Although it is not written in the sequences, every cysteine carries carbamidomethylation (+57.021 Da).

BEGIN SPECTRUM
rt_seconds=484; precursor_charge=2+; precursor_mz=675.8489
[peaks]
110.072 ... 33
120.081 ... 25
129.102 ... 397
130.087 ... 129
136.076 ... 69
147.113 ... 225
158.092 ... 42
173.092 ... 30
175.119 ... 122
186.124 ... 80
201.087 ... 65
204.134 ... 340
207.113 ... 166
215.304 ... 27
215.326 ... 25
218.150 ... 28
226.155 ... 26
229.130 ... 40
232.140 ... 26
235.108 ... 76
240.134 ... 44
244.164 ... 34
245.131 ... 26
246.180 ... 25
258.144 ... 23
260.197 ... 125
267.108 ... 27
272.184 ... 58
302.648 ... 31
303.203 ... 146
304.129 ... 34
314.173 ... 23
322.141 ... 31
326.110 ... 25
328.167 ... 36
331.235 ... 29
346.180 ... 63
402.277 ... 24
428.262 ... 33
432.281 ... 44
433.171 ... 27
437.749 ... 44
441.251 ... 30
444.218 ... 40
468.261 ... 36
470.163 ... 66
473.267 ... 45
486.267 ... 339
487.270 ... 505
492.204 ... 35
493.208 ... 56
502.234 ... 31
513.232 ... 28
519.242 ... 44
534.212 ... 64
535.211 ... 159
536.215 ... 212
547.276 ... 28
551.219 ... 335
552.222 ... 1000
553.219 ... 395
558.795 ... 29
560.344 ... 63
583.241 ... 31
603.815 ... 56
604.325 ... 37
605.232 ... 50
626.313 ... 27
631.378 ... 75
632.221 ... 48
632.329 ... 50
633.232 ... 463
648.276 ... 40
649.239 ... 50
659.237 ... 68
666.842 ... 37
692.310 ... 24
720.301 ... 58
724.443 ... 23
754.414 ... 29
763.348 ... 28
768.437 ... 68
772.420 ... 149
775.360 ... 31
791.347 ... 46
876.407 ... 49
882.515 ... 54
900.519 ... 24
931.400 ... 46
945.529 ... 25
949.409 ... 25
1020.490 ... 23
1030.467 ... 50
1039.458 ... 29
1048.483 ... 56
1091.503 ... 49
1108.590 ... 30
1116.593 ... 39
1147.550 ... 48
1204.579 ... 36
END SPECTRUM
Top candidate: SFSEKPKGDDLK (0.99)
Monoisotopic mass: 1349.6827 Da | Error: +0.4 ppm | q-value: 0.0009 | Protein: Glucose-1-phosphate adenylyltransferase (LOC100839765, I1GNL6) | Organism: Brachypodium distachyon | Termini: one end was not made by the enzyme
Interpreted peaks: immonium F (120.081), y1-H2O (129.102), y1-NH3 (130.087), y1 (147.113), a2 (207.113), b2 (235.108), y2 (260.197), b3-H2O (304.129), b3 (322.141), b4-H2O (433.171), y5 (547.276), y10^2 (558.795), y11^2 (632.329), p-H2O^2 (666.842), y7-H2O (754.414), y7 (772.420), y8 (900.519), b10 (1091.503), y10 (1116.593), b11 (1204.579)

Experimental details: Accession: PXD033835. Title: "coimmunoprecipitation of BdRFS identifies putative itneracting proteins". In terms of species, the sample is from Brachypodium distachyon. The study looks for proteins that interact with the Brachypodium distachyon Regulator of Stress and Flowering protein (BdRFS) in healthy leaf tissue. An N-terminally His-SUMO-tagged BdRFS, truncated by its first 45 residues to make it soluble, was used as bait for co-immunoprecipitation, and the eluted proteins were identified by LC-MS/MS. Sample details: material: leaf; health: healthy; extract: co-immunoprecipitation eluate, in-gel trypsin digest. Peptides were generated by digestion with trypsin. Note that the data were acquired on Q Exactive HF with HCD fragmentation.